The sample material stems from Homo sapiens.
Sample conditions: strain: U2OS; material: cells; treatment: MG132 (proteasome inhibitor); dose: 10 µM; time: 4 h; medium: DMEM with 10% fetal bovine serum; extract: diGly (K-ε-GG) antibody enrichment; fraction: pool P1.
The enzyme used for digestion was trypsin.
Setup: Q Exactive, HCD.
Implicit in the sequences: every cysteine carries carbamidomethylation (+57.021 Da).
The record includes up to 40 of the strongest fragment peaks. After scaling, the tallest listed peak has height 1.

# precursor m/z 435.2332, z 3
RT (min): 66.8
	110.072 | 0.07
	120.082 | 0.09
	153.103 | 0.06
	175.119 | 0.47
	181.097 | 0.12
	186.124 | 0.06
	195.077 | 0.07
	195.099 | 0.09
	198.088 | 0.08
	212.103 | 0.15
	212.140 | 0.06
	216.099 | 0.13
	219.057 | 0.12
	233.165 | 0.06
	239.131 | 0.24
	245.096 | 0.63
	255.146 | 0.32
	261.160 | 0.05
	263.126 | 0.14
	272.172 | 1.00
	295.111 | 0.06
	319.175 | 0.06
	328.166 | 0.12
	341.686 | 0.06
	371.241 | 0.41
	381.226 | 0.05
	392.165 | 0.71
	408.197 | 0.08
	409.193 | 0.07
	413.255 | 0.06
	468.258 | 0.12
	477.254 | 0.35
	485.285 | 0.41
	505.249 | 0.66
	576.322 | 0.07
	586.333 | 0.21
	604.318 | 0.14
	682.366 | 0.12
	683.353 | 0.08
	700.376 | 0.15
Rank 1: PM(ox)FIVNTNVPR, probability 0.99
Molecular formula: C58H94N16O16S
Theoretical neutral mass: 1302.6754 Da
Matched intensity: 84%
Observed mass: 1302.678 Da
Fragment assignments:
- imm F, 120.08
- y1, 175.12
- b2-CH4SO, 181.10
- y3++, 186.12
- int(NT-H2O), 198.09
- int(NT), 216.10
- int(FI-CO), 233.17
- b2, 245.10
- y2-NH3, 255.15
- int(FI), 261.16
- y2, 272.17
- int(M(ox)F), 295.11
- b3-CH4SO, 328.17
- y6-H2O++, 341.69
- y3, 371.24
- b3, 392.17
- int(M(ox)FI), 408.20
- y4-NH3, 468.26
- a4, 477.25
- y4, 485.29
- b4, 505.25
- a5, 576.32
- y5, 586.33
- b5, 604.32
- y6-H2O, 682.37
- y6-NH3, 683.35
- y6, 700.38